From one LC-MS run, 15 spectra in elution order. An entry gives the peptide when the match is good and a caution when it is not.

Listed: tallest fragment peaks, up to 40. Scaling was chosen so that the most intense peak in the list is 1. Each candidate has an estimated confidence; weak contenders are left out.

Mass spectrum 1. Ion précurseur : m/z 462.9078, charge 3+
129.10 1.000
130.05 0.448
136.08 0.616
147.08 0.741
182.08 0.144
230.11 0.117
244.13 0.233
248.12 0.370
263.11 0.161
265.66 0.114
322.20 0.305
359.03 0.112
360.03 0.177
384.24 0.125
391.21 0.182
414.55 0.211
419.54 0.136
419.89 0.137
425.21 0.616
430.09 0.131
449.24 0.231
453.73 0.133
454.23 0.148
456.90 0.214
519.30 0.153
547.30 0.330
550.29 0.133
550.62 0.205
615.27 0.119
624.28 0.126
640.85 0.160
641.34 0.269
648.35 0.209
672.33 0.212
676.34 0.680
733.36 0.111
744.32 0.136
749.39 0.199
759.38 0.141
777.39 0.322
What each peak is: 322.20 [y5²⁺]; 419.89 [y10³⁺]; 615.27 [b5]; 744.32 [b6 +E]; 456.90 [prec-H2O³⁺]
Putative IDs:
  EREAEEARRQL, 60%
  KKTHSEERPFQ, 15%

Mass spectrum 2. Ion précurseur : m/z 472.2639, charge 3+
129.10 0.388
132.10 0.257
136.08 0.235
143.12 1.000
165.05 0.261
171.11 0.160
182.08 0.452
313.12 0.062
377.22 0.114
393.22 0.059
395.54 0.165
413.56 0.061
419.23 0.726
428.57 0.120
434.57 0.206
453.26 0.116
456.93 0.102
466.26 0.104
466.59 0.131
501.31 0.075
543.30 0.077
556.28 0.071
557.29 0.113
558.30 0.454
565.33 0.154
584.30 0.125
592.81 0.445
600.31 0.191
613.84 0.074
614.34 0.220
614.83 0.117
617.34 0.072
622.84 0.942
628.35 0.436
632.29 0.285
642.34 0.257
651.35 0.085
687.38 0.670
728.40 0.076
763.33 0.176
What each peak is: 132.10 [y1 +L]; 501.31 [y4 +RNV]; 687.38 [y6 +GE]; 565.33 [y10²⁺]; 377.22 [y10³⁺]; 622.84 [y11²⁺ +D]; 453.26 [y12³⁺ +L]; 171.11 [b2 +GL]; 600.31 [b6]; 728.40 [b7 +K]; 393.22 [b8²⁺ +G]; 592.81 [b11²⁺ +ERN]; 642.34 [b12²⁺ +V]; 613.84 [y11-H2O²⁺]; 584.30 [b11-NH3²⁺]; 143.12 [a2]; 466.26 [prec-H2O³⁺]; 466.59 [prec-NH3³⁺]
Putative IDs:
  GLDRTGKGERNVL, 99%

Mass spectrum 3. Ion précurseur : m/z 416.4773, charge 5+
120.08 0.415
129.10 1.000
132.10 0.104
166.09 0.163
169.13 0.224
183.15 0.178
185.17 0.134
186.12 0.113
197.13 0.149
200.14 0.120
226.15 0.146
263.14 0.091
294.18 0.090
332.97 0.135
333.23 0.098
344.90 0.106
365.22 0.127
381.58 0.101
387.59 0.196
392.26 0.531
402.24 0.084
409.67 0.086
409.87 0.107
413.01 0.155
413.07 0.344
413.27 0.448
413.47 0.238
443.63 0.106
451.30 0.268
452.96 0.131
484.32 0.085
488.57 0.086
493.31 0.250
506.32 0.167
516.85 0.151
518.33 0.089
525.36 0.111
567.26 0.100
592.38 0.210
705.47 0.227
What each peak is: 166.09 [y1 +F]; 294.18 [y2 +K]; 365.22 [y3 +A]; 493.31 [y4 +K]; 592.38 [y5 +V]; 705.47 [y6 +I]; 451.30 [y8²⁺ +PV]; 518.33 [y14³⁺]; 525.36 [b10²⁺]; 516.85 [b10-NH3²⁺]; 413.07 [prec-NH3⁵⁺]; 120.08 [immonium F]; 413.27 [prec-NH3⁵⁺ iso1]; 413.47 [prec-NH3⁵⁺ iso2]
Putative IDs:
  KVLGKGKLPKQPVIVKAKF, 99%

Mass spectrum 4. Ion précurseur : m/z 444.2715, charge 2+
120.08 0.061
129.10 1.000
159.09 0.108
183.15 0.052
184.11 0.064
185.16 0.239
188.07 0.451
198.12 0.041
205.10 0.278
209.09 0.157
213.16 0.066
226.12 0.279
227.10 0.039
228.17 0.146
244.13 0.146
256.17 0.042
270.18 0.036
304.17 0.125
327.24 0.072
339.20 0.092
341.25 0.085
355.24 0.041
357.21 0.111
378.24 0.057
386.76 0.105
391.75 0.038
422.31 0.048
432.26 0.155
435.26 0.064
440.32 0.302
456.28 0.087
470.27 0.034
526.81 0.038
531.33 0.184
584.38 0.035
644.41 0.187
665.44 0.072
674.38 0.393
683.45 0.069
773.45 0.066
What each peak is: 205.10 [y1 +W]; 304.17 [y2 +V]; 432.26 [y3 +K]; 531.33 [y4 +V]; 644.41 [y5 +L]; 386.76 [y6²⁺ +K]; 244.13 [b2 +DK]; 357.21 [b3 +L]; 456.28 [b4 +V]; 584.38 [b5 +K]; 683.45 [b6 +V]; 378.24 [y6-NH3²⁺]; 226.12 [b2-H2O]; 227.10 [b2-NH3]; 339.20 [b3-H2O]; 665.44 [b6-H2O]; 435.26 [prec-H2O²⁺]; 327.24 [int. VKV]; 341.25 [int. KLV]; 440.32 [int. LVKV]; 159.09 [immonium W]
Putative IDs:
  DKLVKVW, 99%

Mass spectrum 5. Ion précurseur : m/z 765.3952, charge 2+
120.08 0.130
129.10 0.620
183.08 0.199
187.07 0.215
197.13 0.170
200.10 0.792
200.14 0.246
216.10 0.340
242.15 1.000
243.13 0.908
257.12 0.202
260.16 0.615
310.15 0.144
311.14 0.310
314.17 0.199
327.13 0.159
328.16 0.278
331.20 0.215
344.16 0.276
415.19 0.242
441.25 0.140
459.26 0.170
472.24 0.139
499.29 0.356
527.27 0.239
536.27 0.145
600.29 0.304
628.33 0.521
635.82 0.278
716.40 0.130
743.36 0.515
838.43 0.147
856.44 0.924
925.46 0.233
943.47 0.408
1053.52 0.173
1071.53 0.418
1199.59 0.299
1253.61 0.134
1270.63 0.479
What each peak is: 260.16 [y2 +QL]; 331.20 [y3 +A]; 459.26 [y4 +Q]; 187.07 [b2 +GE]; 499.29 [b5 +AKI]; 628.33 [b6 +E]; 743.36 [b7 +D]; 856.44 [b8 +L]; 943.47 [b9 +S]; 472.24 [b9²⁺]; 1071.53 [b10 +Q]; 536.27 [b10²⁺]; 1199.59 [b11 +Q]; 600.29 [b11²⁺]; 1270.63 [b12 +A]; 635.82 [b12²⁺]; 242.15 [y2-H2O]; 243.13 [y2-NH3]; 314.17 [y3-NH3]; 441.25 [y4-H2O]; 838.43 [b8-H2O]; 925.46 [b9-H2O]; 1053.52 [b10-H2O]; 527.27 [b10-H2O²⁺]; 1253.61 [b12-NH3]; 200.10 [int. QA]; 200.14 [int. AK]; 216.10 [int. SQ]; 257.12 [int. QQ]; 328.16 [int. QQA]; 344.16 [int. SQQ]; 415.19 [int. SQQA]
Putative IDs:
  GEAKIEDLSQQAQL, 99%

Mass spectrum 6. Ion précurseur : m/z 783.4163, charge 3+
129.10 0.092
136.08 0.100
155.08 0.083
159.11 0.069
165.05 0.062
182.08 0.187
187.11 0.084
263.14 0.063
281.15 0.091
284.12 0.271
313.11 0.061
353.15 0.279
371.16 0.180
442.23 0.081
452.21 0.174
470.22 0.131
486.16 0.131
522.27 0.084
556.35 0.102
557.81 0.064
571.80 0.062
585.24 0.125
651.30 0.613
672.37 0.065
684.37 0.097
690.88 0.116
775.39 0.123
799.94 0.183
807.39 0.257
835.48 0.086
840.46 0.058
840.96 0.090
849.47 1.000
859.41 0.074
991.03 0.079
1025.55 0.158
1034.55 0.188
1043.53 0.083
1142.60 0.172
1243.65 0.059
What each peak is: 182.08 [y1 +Y]; 281.15 [y2 +V]; 651.30 [y6]; 859.41 [b7]; 1043.53 [b9 +AL]; 522.27 [b9²⁺]; 1142.60 [b10 +V]; 571.80 [b10²⁺]; 1243.65 [b11 +T]; 799.94 [b14²⁺ +KNL]; 849.47 [b15²⁺ +V]; 991.03 [b18²⁺ +PGE]; 1034.55 [b19²⁺ +S]; 263.14 [y2-H2O]; 470.22 [b4-NH3]; 840.46 [b15-H2O²⁺]; 840.96 [b15-NH3²⁺]; 1025.55 [b19-H2O²⁺]; 155.08 [int. PG]; 159.11 [int. SV-CO]; 187.11 [int. SV]; 284.12 [int. PGE]; 371.16 [int. PGES]; 136.08 [immonium Y]
Putative IDs:
  IC(cam)RGKEDALVTKNLVPGESVY, 90%

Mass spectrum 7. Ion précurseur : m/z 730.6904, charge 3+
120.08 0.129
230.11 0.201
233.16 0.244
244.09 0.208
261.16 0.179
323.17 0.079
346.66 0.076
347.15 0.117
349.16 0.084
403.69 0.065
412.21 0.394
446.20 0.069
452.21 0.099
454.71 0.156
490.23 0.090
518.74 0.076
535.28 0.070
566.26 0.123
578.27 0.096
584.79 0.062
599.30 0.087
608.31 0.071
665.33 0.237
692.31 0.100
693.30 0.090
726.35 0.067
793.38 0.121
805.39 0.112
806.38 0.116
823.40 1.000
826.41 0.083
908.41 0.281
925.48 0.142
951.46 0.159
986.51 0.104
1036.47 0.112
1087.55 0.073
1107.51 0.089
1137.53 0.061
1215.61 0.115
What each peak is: 726.35 [y7]; 823.40 [y8 +P]; 412.21 [y8²⁺]; 951.46 [y10 +GA]; 1137.53 [y12 +DA]; 261.16 [b2 +LF]; 826.41 [b7]; 925.48 [b8 +V]; 805.39 [y8-H2O]; 806.38 [y8-NH3]; 403.69 [y8-NH3²⁺]; 908.41 [y18-NH3²⁺]; 233.16 [a2]; 230.11 [int. TQ]; 244.09 [int. EN]; 323.17 [int. PPQ]; 349.16 [int. PGGH]; 452.21 [int. PPQE]; 566.26 [int. PPQEN]; 578.27 [int. PGGHTQ]; 665.33 [int. PPQENV]; 120.08 [immonium F]
Putative IDs:
  LFPPQENVQDAGAPGGHTQNL, 90%

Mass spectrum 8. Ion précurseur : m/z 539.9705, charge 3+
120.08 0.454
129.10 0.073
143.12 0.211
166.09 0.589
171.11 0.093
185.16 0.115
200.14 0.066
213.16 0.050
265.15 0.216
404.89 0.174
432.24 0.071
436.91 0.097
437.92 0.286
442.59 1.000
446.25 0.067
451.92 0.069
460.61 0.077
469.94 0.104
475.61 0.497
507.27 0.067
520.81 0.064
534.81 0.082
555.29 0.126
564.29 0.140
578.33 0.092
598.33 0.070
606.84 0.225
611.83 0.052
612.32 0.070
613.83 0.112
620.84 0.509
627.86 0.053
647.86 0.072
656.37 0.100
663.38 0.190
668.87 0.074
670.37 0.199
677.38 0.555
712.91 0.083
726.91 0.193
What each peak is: 166.09 [y1 +F]; 265.15 [y2 +V]; 171.11 [b2 +GL]; 507.27 [b9²⁺]; 564.29 [b10²⁺ +N]; 620.84 [b11²⁺ +I]; 677.38 [b12²⁺ +L]; 726.91 [b13²⁺ +V]; 555.29 [b10-H2O²⁺]; 611.83 [b11-H2O²⁺]; 612.32 [b11-NH3²⁺]; 668.87 [b12-NH3²⁺]; 143.12 [a2]; 185.16 [int. LV-CO]; 213.16 [int. LV]; 120.08 [immonium F]
Putative IDs:
  GLDKREGEKNILVF, 90%

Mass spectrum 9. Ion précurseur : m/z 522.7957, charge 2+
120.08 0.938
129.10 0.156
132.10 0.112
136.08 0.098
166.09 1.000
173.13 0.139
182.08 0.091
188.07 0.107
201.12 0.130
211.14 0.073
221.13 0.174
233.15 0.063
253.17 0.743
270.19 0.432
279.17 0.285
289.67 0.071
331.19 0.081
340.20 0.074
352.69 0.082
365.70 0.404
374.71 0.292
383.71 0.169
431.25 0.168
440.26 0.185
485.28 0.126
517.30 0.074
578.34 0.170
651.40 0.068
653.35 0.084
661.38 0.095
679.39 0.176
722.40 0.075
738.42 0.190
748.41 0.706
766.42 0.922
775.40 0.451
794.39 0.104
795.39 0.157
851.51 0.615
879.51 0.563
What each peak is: 166.09 [y1 +F]; 279.17 [y2 +L]; 775.40 [y7]; 270.19 [b2 +LR]; 578.34 [b5 +PPN]; 289.67 [b5²⁺]; 679.39 [b6 +T]; 340.20 [b6²⁺]; 766.42 [b7 +S]; 383.71 [b7²⁺]; 879.51 [b8 +L]; 440.26 [b8²⁺]; 253.17 [b2-NH3]; 661.38 [b6-H2O]; 331.19 [b6-H2O²⁺]; 748.41 [b7-H2O]; 374.71 [b7-H2O²⁺]; 431.25 [b8-H2O²⁺]; 651.40 [a6]; 738.42 [a7]; 851.51 [a8]; 173.13 [int. SL-CO]; 201.12 [int. SL]; 120.08 [immonium F]
Putative IDs:
  LRPPNTSLF, 99%

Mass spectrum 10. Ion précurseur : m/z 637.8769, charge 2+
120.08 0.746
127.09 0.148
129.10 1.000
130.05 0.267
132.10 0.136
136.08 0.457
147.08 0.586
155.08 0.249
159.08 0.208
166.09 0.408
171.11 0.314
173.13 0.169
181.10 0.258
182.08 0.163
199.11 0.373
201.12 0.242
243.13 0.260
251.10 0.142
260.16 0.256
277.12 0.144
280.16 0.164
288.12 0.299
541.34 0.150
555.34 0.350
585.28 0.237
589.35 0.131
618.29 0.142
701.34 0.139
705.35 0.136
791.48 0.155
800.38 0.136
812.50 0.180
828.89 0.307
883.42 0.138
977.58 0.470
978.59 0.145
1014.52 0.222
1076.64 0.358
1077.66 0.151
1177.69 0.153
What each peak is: 166.09 [y1 +F]; 791.48 [y6]; 977.58 [y8 +SV]; 1076.64 [y9 +V]; 1177.69 [y10 +T]; 589.35 [y10²⁺]; 199.11 [b2 +PT]; 555.34 [b10²⁺]; 181.10 [b2-H2O]; 280.16 [b3-H2O]; 171.11 [a2]; 120.08 [immonium F]
Putative IDs:
  PTVSVKRDLLF, 99%

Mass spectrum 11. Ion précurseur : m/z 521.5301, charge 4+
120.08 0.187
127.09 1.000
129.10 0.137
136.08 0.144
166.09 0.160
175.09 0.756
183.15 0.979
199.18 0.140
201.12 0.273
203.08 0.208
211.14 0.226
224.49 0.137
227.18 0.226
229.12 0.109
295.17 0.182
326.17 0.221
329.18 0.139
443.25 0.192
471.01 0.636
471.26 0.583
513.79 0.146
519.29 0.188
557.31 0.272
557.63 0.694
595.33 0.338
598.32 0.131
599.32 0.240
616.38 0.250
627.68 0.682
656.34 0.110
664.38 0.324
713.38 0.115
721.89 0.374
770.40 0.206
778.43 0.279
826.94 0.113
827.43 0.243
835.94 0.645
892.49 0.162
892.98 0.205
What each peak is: 224.49 [y5³⁺]; 513.79 [y8²⁺ +PEE]; 557.31 [y9²⁺ +S]; 664.38 [y11²⁺ +TL]; 443.25 [y11³⁺]; 721.89 [y12²⁺ +D]; 778.43 [y13²⁺ +L]; 519.29 [y13³⁺]; 835.94 [y14²⁺ +D]; 557.63 [y14³⁺]; 892.49 [y15²⁺ +I]; 595.33 [y15³⁺]; 627.68 [y16³⁺ +P]; 471.01 [y16⁴⁺]; 203.08 [b2 +AM]; 713.38 [y12-NH3²⁺]; 826.94 [y14-H2O²⁺]; 827.43 [y14-NH3²⁺]; 175.09 [a2]; 183.15 [int. PI-CO]; 201.12 [int. LS]; 211.14 [int. PI]; 229.12 [int. ID]; 326.17 [int. PID]; 471.26 [y16⁴⁺ iso1]; 892.98 [y15²⁺ iso1]
Putative IDs:
  AMPIDLDTLSPEERRARL, 99%

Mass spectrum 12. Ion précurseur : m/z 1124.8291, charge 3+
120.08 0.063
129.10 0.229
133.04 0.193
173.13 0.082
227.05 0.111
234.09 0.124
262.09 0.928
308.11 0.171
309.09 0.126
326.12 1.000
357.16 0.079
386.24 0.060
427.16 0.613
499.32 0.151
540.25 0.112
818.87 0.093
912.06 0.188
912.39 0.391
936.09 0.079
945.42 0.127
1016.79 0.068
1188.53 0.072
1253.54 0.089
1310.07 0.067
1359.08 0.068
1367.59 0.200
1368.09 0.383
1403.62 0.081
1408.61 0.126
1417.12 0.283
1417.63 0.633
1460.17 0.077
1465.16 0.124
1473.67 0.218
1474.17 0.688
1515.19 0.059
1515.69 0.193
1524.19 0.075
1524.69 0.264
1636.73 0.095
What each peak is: 326.12 [y2 +C(cam)F]; 427.16 [y3 +T]; 540.25 [y4 +I]; 386.24 [b4]; 499.32 [b5 +I]; 1636.73 [b14]; 818.87 [b14²⁺]; 1188.53 [b20²⁺]; 1310.07 [b22²⁺ +EN]; 1367.59 [b23²⁺ +D]; 1417.12 [b24²⁺ +V]; 1473.67 [b25²⁺ +I]; 1524.19 [b26²⁺ +T]; 308.11 [y2-H2O]; 1359.08 [b23-NH3²⁺]; 1408.61 [b24-NH3²⁺]; 1465.16 [b25-NH3²⁺]; 1515.19 [b26-H2O²⁺]; 1515.69 [b26-NH3²⁺]; 173.13 [a2]; 234.09 [int. TC(cam)-CO]; 262.09 [int. TC(cam)]; 120.08 [immonium F]; 133.04 [immonium C(cam)]; 1368.09 [b23²⁺ iso1]; 1417.63 [b24²⁺ iso1]; 1474.17 [b25²⁺ iso1]; 1524.69 [b26²⁺ iso1]
Putative IDs:
  SLKGIKTC(cam)NC(cam)ETEDYGEKFDENDVITC(cam)F, 90%

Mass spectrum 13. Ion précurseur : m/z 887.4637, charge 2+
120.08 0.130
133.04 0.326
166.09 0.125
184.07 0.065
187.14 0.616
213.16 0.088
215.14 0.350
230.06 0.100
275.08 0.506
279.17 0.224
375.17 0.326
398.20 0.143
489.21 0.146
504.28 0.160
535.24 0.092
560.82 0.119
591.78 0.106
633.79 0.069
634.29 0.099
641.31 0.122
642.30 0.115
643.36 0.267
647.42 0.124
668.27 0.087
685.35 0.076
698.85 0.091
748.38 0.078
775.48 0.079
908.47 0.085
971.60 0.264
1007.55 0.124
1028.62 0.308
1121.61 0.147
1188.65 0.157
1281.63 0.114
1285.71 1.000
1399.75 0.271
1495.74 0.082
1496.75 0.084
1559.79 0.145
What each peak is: 166.09 [y1 +F]; 279.17 [y2 +I]; 647.42 [y5 +RIV]; 775.48 [y6 +Q]; 971.60 [y8 +PV]; 1028.62 [y9 +G]; 1188.65 [y10 +C(cam)]; 1285.71 [y11 +P]; 643.36 [y11²⁺]; 1399.75 [y12 +N]; 1559.79 [y13 +C(cam)]; 215.14 [b2 +TI]; 375.17 [b3 +C(cam)]; 489.21 [b4 +N]; 642.30 [b11²⁺]; 698.85 [b12²⁺ +I]; 1495.74 [b13 +V]; 748.38 [b13²⁺]; 633.79 [b11-NH3²⁺]; 187.14 [a2]; 213.16 [int. IV]; 275.08 [int. C(cam)N]; 120.08 [immonium F]; 133.04 [immonium C(cam)]; 634.29 [b11-NH3²⁺ iso1]; 1496.75 [b13 iso1]
Putative IDs:
  TIC(cam)NPC(cam)GPVQRIVIF, 99%

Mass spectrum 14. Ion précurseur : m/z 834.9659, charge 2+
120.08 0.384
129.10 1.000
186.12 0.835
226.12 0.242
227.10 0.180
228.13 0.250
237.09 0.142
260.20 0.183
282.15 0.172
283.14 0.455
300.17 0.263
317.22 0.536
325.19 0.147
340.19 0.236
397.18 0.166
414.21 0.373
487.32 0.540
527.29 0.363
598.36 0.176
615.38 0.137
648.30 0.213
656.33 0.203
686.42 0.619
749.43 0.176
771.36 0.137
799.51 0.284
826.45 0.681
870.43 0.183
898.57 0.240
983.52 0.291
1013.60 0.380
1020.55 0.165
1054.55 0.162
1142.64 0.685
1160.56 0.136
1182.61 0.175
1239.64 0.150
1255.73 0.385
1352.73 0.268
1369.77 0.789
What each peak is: 260.20 [y2 +KL]; 317.22 [y3 +G]; 487.32 [y5 +GI]; 615.38 [y6 +Q]; 686.42 [y7 +A]; 799.51 [y8 +I]; 898.57 [y9 +V]; 1013.60 [y10 +D]; 1142.64 [y11 +E]; 1255.73 [y12 +I]; 1369.77 [y13 +N]; 749.43 [y14²⁺ +K]; 300.17 [b3 +NGK]; 414.21 [b4 +N]; 527.29 [b5 +I]; 656.33 [b6 +E]; 771.36 [b7 +D]; 870.43 [b8 +V]; 983.52 [b9 +I]; 1054.55 [b10 +A]; 1182.61 [b11 +Q]; 1239.64 [b12 +G]; 598.36 [y6-NH3]; 282.15 [b3-H2O]; 283.14 [b3-NH3]; 397.18 [b4-NH3]; 826.45 [prec-NH3²⁺]; 186.12 [int. GK]; 228.13 [int. NI]
Putative IDs:
  NGKNIEDVIAQGIGKL, 99%

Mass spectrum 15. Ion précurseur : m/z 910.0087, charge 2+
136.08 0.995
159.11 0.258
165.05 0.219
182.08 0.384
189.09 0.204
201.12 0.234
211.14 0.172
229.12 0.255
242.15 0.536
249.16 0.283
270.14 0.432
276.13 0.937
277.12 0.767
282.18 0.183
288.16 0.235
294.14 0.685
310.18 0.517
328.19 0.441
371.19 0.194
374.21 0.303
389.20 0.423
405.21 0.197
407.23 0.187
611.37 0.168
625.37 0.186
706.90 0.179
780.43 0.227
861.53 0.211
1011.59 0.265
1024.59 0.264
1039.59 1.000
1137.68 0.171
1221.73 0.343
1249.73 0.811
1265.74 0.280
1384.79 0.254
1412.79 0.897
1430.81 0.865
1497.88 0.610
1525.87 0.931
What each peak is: 294.14 [y2 +QF]; 407.23 [y3 +I]; 780.43 [y6 +PIY]; 1430.81 [y12]; 189.09 [b2 +TS]; 288.16 [b3 +V]; 389.20 [b4 +T]; 1039.59 [b10]; 1249.73 [b12 +PI]; 625.37 [b12²⁺]; 1412.79 [b13 +Y]; 706.90 [b13²⁺]; 1525.87 [b14 +I]; 276.13 [y2-H2O]; 277.12 [y2-NH3]; 270.14 [b3-H2O]; 371.19 [b4-H2O]; 1011.59 [a10]; 1221.73 [a12]; 1384.79 [a13]; 1497.88 [a14]; 201.12 [int. VT]; 211.14 [int. PI]; 242.15 [int. IQ]; 374.21 [int. PIY]; 405.21 [int. YIQ]; 136.08 [immonium Y]
Putative IDs:
  TSVTPVLRGQPIYIQF, 90%

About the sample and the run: The material is from Homo sapiens. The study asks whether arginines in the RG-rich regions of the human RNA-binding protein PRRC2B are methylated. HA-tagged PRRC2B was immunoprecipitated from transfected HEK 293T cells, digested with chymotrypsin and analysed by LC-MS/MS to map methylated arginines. Anti-HA immunoprecipitation from HEK 293T cells; S-trap digestion with chymotrypsin, reduction and alkylation, Oasis HLB cleanup; nanoAcquity nanoLC on Q Exactive Plus, DDA Top10; Proteome Discoverer search for arginine methylation. The proteins had been digested by chymotrypsin. The fragmentation method was HCD.